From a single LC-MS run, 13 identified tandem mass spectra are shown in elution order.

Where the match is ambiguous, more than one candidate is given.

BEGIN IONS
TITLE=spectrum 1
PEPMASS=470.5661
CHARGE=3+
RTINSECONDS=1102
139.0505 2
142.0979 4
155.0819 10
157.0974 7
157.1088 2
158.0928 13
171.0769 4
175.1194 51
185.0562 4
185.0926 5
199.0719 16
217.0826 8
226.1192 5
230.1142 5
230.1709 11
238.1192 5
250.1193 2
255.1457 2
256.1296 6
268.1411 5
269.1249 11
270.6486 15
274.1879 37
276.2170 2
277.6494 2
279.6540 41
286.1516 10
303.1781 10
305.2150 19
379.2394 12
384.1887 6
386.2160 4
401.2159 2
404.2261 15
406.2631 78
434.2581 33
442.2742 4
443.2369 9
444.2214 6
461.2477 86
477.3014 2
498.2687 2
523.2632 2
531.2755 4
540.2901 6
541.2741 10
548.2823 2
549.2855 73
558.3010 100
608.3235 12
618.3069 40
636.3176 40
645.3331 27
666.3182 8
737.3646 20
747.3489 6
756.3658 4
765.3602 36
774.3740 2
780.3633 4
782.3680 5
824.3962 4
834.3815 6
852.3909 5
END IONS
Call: (tmtpro)-EDSESPGTQR - high
Formula: C50[13C]7H93N15[15N]2O24
Precursor mass error: +0.7 ppm
Matched intensity: 86%
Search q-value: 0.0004
Precursor neutral mass: 1408.676 Da
Order not fixed by the main ion series: none
Peak assignments:
155.0819  int(PG)
157.0974  int(SP-CO)
157.1088  y1-H2O
158.0928  y1-NH3
175.1194  y1
185.0926  int(SP)
199.0719  int(SE-H2O)
217.0826  int(SE)
230.1142  int(TQ)
238.1192  int(PGT-H2O)
256.1296  int(PGT)
270.6486  y5-H2O^2
279.6540  y5^2
286.1516  y2-NH3
303.1781  y2
305.2150  whole tag
384.1887  int(PGTQ)
386.2160  y3-H2O
404.2261  y3
406.2631  a1
434.2581  b1
443.2369  y4-H2O
444.2214  y4-NH3
461.2477  y4
531.2755  b2-H2O
540.2901  y5-H2O
541.2741  y5-NH3
549.2855  b2
558.3010  y5
608.3235  a3
618.3069  b3-H2O
636.3176  b3
645.3331  y6
737.3646  a4
747.3489  b4-H2O
756.3658  y7-H2O
765.3602  b4
774.3740  y7
824.3962  a5
834.3815  b5-H2O
852.3909  b5

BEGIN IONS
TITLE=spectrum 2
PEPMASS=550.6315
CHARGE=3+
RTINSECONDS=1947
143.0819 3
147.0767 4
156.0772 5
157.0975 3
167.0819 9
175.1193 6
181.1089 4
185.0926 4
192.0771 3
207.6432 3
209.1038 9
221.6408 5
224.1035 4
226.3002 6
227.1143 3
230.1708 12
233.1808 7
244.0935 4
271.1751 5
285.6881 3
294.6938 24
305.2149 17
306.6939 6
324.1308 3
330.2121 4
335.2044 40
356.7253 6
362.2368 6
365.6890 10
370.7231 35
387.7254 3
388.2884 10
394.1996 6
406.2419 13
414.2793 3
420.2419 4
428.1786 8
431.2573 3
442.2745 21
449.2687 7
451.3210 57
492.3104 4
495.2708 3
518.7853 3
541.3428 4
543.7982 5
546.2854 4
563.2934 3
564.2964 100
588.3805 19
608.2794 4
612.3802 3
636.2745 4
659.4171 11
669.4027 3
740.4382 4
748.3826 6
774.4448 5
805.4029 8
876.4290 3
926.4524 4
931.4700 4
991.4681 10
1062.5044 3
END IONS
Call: (tmtpro)-GSDPSGADAHK(tmtpro) - high
Formula: C57[13C]14H114N16[15N]4O24
Precursor mass error: +3.7 ppm
Matched intensity: 56%
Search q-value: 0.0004
Precursor neutral mass: 1648.873 Da
Order not fixed by the main ion series: none
Peak assignments:
157.0975  int(PS-CO)
167.0819  int(PS-H2O)
181.1089  int(AH-CO)
185.0926  int(PS)
209.1038  int(AH)
244.0935  int(GAD)
294.6938  y2^2
305.2149  whole tag
324.1308  int(DAH)
330.2121  y3^2
362.2368  b1
387.7254  y4^2
428.1786  int(PSGAD)
431.2573  b2-H2O
449.2687  b2
451.3210  y1
495.2708  y7^2
543.7982  y8^2
546.2854  b3-H2O
564.2964  b3
588.3805  y2
659.4171  y3
748.3826  b5
774.4448  y4
805.4029  b6
991.4681  b8
1062.5044  b9

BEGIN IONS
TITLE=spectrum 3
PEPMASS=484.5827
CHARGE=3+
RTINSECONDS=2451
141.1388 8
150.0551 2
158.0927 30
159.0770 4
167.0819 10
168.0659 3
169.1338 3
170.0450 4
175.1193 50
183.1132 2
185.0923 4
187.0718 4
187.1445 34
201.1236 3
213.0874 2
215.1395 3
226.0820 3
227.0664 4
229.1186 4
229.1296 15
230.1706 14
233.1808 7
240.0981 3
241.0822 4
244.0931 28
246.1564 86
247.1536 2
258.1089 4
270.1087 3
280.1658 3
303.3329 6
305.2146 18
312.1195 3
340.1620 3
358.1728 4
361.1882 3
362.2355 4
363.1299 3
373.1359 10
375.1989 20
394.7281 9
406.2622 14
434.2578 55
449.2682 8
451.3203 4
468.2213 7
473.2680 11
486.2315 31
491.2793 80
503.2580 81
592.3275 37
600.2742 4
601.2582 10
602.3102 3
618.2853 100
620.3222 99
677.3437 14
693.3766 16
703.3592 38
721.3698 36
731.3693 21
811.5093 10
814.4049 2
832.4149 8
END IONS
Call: (tmtpro)-EGETLDQEAR - high
Formula: C53[13C]7H99N15[15N]2O24
Precursor mass error: +2.6 ppm
Matched intensity: 86%
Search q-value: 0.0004
Precursor neutral mass: 1450.726 Da
Order not fixed by the main ion series: none
Peak assignments:
158.0927  y1-NH3
159.0770  int(GE-CO)
175.1193  y1
187.0718  int(GE)
187.1445  int(TL-CO)
201.1236  int(LD-CO)
215.1395  int(TL)
229.1186  int(LD)
229.1296  y2-NH3
240.0981  int(QE-H2O)
244.0931  int(DQ)
246.1564  y2
258.1089  int(QE)
305.2146  whole tag
358.1728  y3-NH3
373.1359  int(DQE)
375.1989  y3
406.2622  a1
434.2578  b1
473.2680  b2-H2O
486.2315  y4-NH3
491.2793  b2
503.2580  y4
592.3275  a3
600.2742  y5-H2O
601.2582  y5-NH3
602.3102  b3-H2O
618.2853  y5
620.3222  b3
693.3766  a4
703.3592  b4-H2O
721.3698  b4
731.3693  y6
814.4049  y7-H2O
832.4149  y7

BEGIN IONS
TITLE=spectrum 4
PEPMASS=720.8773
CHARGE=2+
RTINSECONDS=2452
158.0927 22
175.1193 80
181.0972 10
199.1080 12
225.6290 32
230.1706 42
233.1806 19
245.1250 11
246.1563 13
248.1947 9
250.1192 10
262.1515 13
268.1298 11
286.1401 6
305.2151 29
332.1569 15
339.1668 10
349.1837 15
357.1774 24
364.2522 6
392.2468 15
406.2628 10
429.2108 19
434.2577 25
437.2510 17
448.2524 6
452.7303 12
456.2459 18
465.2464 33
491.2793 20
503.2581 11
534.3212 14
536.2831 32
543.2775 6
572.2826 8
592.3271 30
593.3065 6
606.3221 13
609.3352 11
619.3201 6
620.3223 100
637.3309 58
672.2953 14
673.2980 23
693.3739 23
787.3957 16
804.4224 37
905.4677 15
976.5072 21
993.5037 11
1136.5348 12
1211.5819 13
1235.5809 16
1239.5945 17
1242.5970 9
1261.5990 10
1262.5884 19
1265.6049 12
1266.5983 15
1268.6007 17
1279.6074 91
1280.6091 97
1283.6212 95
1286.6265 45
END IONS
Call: (tmtpro)-C(cam)ATPTSAVSSR - high
Formula: C52[13C]7H102N16[15N]2O21S
Precursor mass error: +2.6 ppm
Matched intensity: 35%
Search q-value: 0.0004
Precursor neutral mass: 1439.740 Da
Order not fixed by the main ion series: P4-T5, S6-A7
Peak assignments:
158.0927  y1-NH3
175.1193  y1
245.1250  y2-NH3
262.1515  y2
268.1298  int(PTS-H2O)
286.1401  int(PTS)
305.2151  whole tag
332.1569  y3-NH3
349.1837  y3
357.1774  int(PTSA)
437.2510  a1
448.2524  y4
456.2459  int(PTSAV)
465.2464  b1
536.2831  b2
543.2775  int(PTSAVS)
606.3221  y6
609.3352  a3
619.3201  b3-H2O
637.3309  b3
787.3957  y8-NH3
804.4224  y8
905.4677  y9
976.5072  y10
993.5037  b7

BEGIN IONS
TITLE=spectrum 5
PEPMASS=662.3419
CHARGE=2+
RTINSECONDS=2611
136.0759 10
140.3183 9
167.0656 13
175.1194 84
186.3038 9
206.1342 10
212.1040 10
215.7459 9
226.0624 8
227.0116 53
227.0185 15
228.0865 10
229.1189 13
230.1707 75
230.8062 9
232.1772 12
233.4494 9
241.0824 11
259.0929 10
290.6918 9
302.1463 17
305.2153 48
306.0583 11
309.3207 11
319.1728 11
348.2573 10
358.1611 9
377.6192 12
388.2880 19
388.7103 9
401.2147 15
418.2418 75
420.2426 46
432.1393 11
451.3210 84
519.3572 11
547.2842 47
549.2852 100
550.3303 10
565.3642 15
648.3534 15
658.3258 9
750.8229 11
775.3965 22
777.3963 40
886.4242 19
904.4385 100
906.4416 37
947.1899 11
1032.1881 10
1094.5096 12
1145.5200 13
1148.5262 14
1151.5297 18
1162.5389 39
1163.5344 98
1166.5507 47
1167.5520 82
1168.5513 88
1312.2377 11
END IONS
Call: (tmtpro)-DEVEEVGSR - high
Formula: C48[13C]7H91N13[15N]2O22
Precursor mass error: +4.1 ppm
Matched intensity: 41%
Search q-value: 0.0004
Precursor neutral mass: 1322.669 Da
Order not fixed by the main ion series: G7-S8
Peak assignments:
175.1194  y1
302.1463  y3-NH3
305.2153  whole tag
319.1728  y3
358.1611  int(EVE)
401.2147  y4-NH3
418.2418  y4
420.2426  b1
547.2842  y5
549.2852  b2
648.3534  b3
775.3965  y7
777.3963  b4
886.4242  y8-H2O
904.4385  y8
906.4416  b5

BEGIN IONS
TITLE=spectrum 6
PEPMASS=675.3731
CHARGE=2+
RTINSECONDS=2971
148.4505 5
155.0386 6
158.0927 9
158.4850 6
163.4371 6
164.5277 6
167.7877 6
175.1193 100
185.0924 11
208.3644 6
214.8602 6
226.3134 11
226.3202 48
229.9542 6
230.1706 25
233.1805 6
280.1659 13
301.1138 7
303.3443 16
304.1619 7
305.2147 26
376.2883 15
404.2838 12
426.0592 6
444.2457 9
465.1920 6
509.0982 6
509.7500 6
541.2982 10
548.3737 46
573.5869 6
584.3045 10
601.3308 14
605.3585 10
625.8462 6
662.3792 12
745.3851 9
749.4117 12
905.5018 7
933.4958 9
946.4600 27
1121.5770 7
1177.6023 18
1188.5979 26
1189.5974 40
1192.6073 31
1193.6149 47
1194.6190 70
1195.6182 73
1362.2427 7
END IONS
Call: (tmtpro)-VSNGSPSLER - high
Formula: C50[13C]7H97N15[15N]2O20
Precursor mass error: +3.3 ppm
Matched intensity: 31%
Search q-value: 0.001
Precursor neutral mass: 1348.732 Da
Order not fixed by the main ion series: S2-N3, P6-S7
Peak assignments:
158.0927  y1-NH3
175.1193  y1
304.1619  y2
305.2147  whole tag
376.2883  a1
404.2838  b1
584.3045  y5-NH3
601.3308  y5
605.3585  b3
662.3792  b4
745.3851  y7
749.4117  b5
905.5018  a7
933.4958  b7
946.4600  y9

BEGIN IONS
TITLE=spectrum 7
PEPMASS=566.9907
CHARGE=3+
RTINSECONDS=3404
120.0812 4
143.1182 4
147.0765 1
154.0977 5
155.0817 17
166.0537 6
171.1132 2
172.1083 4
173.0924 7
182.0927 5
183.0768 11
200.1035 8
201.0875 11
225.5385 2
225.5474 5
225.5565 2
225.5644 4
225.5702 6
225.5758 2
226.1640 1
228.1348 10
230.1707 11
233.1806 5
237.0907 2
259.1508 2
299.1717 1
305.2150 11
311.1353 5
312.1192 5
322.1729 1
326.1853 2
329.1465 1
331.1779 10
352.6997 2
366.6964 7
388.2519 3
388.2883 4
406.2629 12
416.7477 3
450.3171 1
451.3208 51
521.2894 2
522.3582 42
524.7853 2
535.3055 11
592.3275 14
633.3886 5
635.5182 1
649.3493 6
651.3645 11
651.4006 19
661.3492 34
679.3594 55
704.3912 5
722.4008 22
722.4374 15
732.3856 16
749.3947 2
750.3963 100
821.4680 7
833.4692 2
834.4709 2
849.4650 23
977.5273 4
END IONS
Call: (tmtpro)-TEGSAVQAEAK(tmtpro) - high
Formula: C60[13C]14H125N15[15N]4O25
Precursor mass error: +3.4 ppm
Matched intensity: 80%
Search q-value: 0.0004
Precursor neutral mass: 1697.950 Da
Order not fixed by the main ion series: none
Peak assignments:
143.1182  int(AV-CO)
171.1132  int(AV)
172.1083  int(QA-CO)
173.0924  int(AE-CO)
183.0768  int(AE-H2O)
200.1035  int(QA)
201.0875  int(AE)
226.1640  y1^2
228.1348  int(VQ)
299.1717  int(AVQ)
305.2150  whole tag
311.1353  int(QAE-H2O)
329.1465  int(QAE)
406.2629  b1
416.7477  y5-H2O^2
451.3208  y1
522.3582  y2
535.3055  b2
592.3275  b3
633.3886  y3-H2O
651.3645  a4
651.4006  y3
661.3492  b4-H2O
679.3594  b4
722.4008  a5
722.4374  y4
732.3856  b5-H2O
750.3963  b5
821.4680  a6
833.4692  y5-NH3
834.4709  y5-NH3 M+1
849.4650  b6
977.5273  b7

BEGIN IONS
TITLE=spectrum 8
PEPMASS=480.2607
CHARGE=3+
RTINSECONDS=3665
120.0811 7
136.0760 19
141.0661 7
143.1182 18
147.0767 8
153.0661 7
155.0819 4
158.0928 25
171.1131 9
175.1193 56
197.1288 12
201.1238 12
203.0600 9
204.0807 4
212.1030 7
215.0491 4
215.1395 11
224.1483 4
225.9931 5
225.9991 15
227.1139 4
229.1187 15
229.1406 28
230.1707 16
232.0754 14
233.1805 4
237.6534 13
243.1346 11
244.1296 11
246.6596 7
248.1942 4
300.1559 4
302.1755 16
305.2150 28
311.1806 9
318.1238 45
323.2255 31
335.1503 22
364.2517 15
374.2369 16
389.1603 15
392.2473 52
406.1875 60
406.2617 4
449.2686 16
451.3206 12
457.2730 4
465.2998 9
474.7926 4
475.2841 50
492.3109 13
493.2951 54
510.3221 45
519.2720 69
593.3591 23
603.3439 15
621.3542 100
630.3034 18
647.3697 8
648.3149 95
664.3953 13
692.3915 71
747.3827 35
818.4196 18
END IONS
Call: (tmtpro)-STQAVELAC(cam)R - high
Formula: C53[13C]7H104N16[15N]2O20S
Precursor mass error: +2.2 ppm
Matched intensity: 73%
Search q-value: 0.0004
Precursor neutral mass: 1437.760 Da
Order not fixed by the main ion series: none
Peak assignments:
143.1182  int(AV-CO)
158.0928  y1-NH3
171.1131  int(AV)
175.1193  y1
201.1238  int(VE-CO)
204.0807  int(AC(cam)-CO)
215.1395  int(EL-CO)
229.1187  int(VE)
232.0754  int(AC(cam))
243.1346  int(EL)
300.1559  int(AVE)
305.2150  whole tag
318.1238  y2-NH3
335.1503  y2
364.2517  a1
389.1603  y3-NH3
392.2473  b1
406.1875  y3
465.2998  a2
475.2841  b2-H2O
493.2951  b2
519.2720  y4
593.3591  a3
603.3439  b3-H2O
621.3542  b3
630.3034  y5-H2O
648.3149  y5
664.3953  a4
692.3915  b4
747.3827  y6
818.4196  y7

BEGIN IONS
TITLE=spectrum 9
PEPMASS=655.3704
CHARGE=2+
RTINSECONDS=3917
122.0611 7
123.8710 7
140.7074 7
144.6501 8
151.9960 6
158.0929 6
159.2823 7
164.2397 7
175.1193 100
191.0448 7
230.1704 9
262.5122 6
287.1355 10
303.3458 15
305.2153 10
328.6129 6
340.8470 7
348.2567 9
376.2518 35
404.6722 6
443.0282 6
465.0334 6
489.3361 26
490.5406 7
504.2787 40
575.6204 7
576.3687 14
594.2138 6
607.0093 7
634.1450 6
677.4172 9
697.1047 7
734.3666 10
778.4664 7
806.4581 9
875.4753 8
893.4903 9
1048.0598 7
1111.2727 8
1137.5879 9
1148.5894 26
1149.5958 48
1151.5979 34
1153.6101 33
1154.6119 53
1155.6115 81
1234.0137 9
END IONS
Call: (tmtpro)-ALSTESIER - high
Formula: C49[13C]7H97N13[15N]2O20
Precursor mass error: +4.0 ppm
Matched intensity: 39%
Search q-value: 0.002
Precursor neutral mass: 1308.726 Da
Order not fixed by the main ion series: I7-E8
Peak assignments:
158.0929  y1-NH3
175.1193  y1
287.1355  y2-NH3
305.2153  whole tag
348.2567  a1
376.2518  b1
489.3361  b2
504.2787  y4
576.3687  b3
677.4172  b4
734.3666  y6
778.4664  a5
806.4581  b5
875.4753  b6-H2O
893.4903  b6

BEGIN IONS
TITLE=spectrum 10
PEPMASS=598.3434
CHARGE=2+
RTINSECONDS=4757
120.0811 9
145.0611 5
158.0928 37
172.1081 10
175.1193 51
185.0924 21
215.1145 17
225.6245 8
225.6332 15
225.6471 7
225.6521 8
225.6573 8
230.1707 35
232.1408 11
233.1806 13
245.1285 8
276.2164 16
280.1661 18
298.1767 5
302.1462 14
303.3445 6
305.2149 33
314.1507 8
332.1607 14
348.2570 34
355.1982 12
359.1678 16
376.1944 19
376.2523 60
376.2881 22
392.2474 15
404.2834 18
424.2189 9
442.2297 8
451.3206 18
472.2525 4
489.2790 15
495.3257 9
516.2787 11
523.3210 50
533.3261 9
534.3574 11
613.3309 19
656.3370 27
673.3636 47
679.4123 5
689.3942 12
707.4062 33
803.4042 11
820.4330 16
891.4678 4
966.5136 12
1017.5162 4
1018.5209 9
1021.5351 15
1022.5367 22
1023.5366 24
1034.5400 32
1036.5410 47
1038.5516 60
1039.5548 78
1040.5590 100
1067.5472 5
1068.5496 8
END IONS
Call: (tmtpro)-AMISGLSGR - fairly high
Formula: C44[13C]7H91N13[15N]2O15S
Precursor mass error: +0.6 ppm
Matched intensity: 27%
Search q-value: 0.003
Precursor neutral mass: 1194.672 Da
Order not fixed by the main ion series: I3-S4, G5-S7
Peak assignments:
158.0928  y1-NH3
175.1193  y1
215.1145  y2-NH3
232.1408  y2
302.1462  y3-NH3
305.2149  whole tag
348.2570  a1
376.2523  b1
472.2525  y5-NH3
489.2790  y5
679.4123  a4
689.3942  y7
707.4062  b4
803.4042  y8-NH3
820.4330  y8

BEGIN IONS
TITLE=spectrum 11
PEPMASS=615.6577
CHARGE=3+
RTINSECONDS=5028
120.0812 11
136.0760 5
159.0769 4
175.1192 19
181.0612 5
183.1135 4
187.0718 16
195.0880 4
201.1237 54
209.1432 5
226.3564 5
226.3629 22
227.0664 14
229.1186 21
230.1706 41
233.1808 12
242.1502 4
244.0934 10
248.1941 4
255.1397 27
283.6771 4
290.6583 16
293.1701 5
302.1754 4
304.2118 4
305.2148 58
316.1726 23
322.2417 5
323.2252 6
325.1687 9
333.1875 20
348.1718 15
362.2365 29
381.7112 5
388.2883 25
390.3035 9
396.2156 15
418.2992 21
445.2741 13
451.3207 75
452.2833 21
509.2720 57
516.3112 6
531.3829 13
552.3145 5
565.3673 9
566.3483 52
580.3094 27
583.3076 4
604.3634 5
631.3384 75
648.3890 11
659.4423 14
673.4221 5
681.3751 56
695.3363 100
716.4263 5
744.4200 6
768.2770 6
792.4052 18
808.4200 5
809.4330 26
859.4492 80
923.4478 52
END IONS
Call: (tmtpro)-GM(ox)ADIDIQDDK(tmtpro) - high
Formula: C65[13C]14H131N15[15N]4O28S
Precursor mass error: +1.6 ppm
Matched intensity: 58%
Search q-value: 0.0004
Precursor neutral mass: 1843.951 Da
Order not fixed by the main ion series: none
Peak assignments:
283.6771  y2^2
305.2148  whole tag
362.2365  b1
396.2156  y4-H2O^2
445.2741  b2-CH4SO
451.3207  y1
509.2720  b2
516.3112  b3-CH4SO
552.3145  a3
566.3483  y2
580.3094  b3
631.3384  b4-CH4SO
681.3751  y3
695.3363  b4
744.4200  b5-CH4SO
792.4052  y4-NH3
808.4200  b5
809.4330  y4
859.4492  b6-CH4SO
923.4478  b6

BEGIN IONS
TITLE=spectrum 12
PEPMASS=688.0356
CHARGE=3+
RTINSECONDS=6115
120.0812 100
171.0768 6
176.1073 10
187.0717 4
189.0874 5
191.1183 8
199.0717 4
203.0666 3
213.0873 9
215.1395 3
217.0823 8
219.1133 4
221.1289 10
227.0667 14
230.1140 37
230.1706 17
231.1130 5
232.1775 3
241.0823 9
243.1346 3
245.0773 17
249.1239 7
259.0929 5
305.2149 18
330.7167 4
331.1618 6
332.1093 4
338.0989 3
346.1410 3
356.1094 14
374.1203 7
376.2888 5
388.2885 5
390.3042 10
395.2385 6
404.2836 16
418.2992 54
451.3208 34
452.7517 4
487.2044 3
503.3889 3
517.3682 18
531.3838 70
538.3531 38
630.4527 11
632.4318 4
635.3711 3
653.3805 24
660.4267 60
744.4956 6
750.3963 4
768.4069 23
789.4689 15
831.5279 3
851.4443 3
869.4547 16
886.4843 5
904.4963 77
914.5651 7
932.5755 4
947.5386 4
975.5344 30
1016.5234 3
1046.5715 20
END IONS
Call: (tmtpro)-LLEEDAAFTDDSK(tmtpro) - high
Formula: C78[13C]14H146N16[15N]4O32
Precursor mass error: +4.2 ppm
Matched intensity: 81%
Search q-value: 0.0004
Precursor neutral mass: 2061.085 Da
Order not fixed by the main ion series: none
Peak assignments:
120.0812  F immonium
187.0717  int(DA)
189.0874  int(TD-CO)
191.1183  int(AF-CO)
199.0717  int(TD-H2O)
203.0666  int(DS)
215.1395  int(LE-CO)
217.0823  int(TD)
219.1133  int(AF)
221.1289  int(FT-CO)
227.0667  int(ED-H2O)
231.1130  int(FT-H2O)
241.0823  int(EE-H2O)
243.1346  int(LE)
245.0773  int(ED)
249.1239  int(FT)
259.0929  int(EE)
305.2149  whole tag
332.1093  int(TDD)
356.1094  int(EED-H2O)
374.1203  int(EED)
390.3042  a1
418.2992  b1
451.3208  y1
487.2044  int(LEED)
503.3889  a2
531.3838  b2
538.3531  y2
632.4318  a3
635.3711  y3-H2O
653.3805  y3
660.4267  b3
750.3963  y4-H2O
768.4069  y4
789.4689  b4
851.4443  y5-H2O
869.4547  y5
886.4843  b5-H2O
904.4963  b5
947.5386  a6
975.5344  b6
1016.5234  y6
1046.5715  b7

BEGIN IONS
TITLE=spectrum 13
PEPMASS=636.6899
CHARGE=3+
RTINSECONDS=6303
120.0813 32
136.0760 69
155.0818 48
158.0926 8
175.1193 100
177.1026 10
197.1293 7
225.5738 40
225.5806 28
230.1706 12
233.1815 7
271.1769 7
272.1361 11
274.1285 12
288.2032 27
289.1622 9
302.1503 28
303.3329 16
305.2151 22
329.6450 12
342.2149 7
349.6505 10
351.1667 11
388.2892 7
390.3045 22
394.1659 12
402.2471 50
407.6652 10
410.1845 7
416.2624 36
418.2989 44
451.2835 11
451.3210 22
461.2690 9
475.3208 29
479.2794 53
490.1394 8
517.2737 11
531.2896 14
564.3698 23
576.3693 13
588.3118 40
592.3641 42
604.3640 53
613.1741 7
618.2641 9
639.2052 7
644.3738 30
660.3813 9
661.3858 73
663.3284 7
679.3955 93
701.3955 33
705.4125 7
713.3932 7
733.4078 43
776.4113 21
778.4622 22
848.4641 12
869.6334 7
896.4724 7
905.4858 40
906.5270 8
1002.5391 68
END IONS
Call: (tmtpro)-SSLSVQPGFLADLNR - high
Formula: C78[13C]7H139N21[15N]2O26
Precursor mass error: +2.2 ppm
Matched intensity: 54%
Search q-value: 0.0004
Precursor neutral mass: 1907.048 Da
Order not fixed by the main ion series: S1-S2
Peak assignments:
120.0813  F immonium
155.0818  int(PG)
158.0926  y1-NH3
175.1193  y1
272.1361  y2-NH3
289.1622  y2
302.1503  int(PGF)
305.2151  whole tag
402.2471  y3
451.2835  a2
461.2690  b2-H2O
479.2794  b2
517.2737  y4
564.3698  a3
588.3118  y5
592.3641  b3
661.3858  b4-H2O
679.3955  b4
701.3955  y6
778.4622  b5
848.4641  y7
905.4858  y8
906.5270  b6
1002.5391  y9

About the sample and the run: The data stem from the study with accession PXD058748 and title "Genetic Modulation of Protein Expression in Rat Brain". Organism: Rattus norvegicus. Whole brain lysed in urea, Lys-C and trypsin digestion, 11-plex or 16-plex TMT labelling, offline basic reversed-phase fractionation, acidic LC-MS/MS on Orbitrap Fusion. The sample: material: whole brain. Proteins were digested with trypsin. For these measurements the instrument was Orbitrap Fusion and fragmentation was done by HCD.